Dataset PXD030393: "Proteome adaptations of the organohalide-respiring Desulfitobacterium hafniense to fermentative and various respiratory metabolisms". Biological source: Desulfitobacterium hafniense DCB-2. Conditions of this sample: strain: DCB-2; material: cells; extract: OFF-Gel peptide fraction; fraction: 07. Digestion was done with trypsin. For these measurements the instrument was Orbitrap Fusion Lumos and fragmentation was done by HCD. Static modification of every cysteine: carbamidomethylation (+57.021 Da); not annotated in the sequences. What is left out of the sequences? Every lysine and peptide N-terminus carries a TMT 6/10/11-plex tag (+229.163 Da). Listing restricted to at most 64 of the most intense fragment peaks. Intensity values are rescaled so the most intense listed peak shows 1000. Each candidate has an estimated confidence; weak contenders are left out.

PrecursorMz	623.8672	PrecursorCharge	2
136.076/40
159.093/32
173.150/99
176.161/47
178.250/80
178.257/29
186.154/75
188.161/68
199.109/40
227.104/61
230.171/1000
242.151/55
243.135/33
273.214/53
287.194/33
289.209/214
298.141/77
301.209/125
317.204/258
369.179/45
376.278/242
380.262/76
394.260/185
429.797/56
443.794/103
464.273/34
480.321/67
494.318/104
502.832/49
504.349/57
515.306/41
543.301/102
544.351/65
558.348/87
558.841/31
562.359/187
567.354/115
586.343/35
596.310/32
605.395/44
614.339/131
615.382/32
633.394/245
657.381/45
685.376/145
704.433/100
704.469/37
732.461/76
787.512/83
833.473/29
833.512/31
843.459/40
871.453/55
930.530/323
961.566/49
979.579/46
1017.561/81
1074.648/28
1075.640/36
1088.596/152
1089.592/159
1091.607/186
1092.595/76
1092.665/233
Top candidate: SPEAAWK
Assignment confidence: 0.99
Modified residues: only the fixed ones | Chemical formula: C52[13C]8H93N11[15N]2O15 | Calculated mass: 1245.7123 Da | Bonds covered: 6 of 6 | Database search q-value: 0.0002 | Organism: Desulfitobacterium hafniense | Stretches of unproven order: none
Ion assignments: imm. W at 159.093, cleaved tag at 230.171, a(1)+ at 289.209, internal PEA at 298.141, b(1)+ at 317.204, internal PEAA at 369.179, y(1)+ at 376.278, a(3)+ at 515.306, b(3)+ at 543.301, y(2)-H2O+ at 544.351, y(2)+ at 562.359, a(4)+ at 586.343, b(4)+ at 614.339, y(3)-H2O+ at 615.382, y(3)+ at 633.394, a(5)+ at 657.381, b(5)+ at 685.376, y(4)+ at 704.433, y(5)+ at 833.473, a(6)+ at 843.459, b(6)+ at 871.453, y(6)+ at 930.530